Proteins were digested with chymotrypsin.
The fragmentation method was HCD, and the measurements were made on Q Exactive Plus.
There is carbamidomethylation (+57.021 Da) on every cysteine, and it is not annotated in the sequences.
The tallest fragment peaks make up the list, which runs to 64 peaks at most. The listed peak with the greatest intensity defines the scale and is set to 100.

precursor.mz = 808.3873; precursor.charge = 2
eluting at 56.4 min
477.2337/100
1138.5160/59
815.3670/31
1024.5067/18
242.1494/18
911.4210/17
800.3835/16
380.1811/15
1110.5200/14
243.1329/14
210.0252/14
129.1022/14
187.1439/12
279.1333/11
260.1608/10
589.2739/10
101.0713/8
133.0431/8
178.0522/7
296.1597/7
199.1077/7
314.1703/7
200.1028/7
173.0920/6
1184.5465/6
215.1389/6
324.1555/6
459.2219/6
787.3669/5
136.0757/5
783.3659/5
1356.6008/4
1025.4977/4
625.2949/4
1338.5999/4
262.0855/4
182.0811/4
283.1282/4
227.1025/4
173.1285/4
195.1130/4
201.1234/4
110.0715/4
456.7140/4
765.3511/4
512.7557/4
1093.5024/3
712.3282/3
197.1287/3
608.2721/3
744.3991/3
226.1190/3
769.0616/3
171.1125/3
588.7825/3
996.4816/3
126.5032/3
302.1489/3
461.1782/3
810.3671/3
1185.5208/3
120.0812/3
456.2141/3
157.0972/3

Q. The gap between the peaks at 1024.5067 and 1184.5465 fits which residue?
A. For a gap of 160.0398, the match is cysteine (C) with carbamidomethylation, with residue mass 160.0306.

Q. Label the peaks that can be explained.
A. {"y2": 260.1608, "b2": 215.1389, "b6": 625.2949, "b7": 712.3282, "b8": 783.3659, "b9": 911.4210, "b9 2+": 456.2141, "b10": 1024.5067, "b10 2+": 512.7557, "b11": 1184.5465, "y2-H2O": 242.1494, "y2-NH3": 243.1329, "y3-NH3": 314.1703, "b2-H2O": 197.1287, "b8-H2O": 765.3511, "b13-H2O": 1338.5999, "a2": 187.1439, "int(CTAQ)": 461.1782, "immonium Q": 101.0713, "immonium H": 110.0715, "immonium C(cam)": 133.0431}

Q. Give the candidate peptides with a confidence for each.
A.
- TLSEGHSAQICTAQL (confidence 0.99)
Probable co-eluting peptide: YGPRDPEPPEPPTY, 2+, precursor 807.87. Ions: y1 182.0811, y2 283.1282, y3 380.1811, y4 477.2337, b5 589.2739, y7 800.3835, b7 815.3670, b10 1138.5160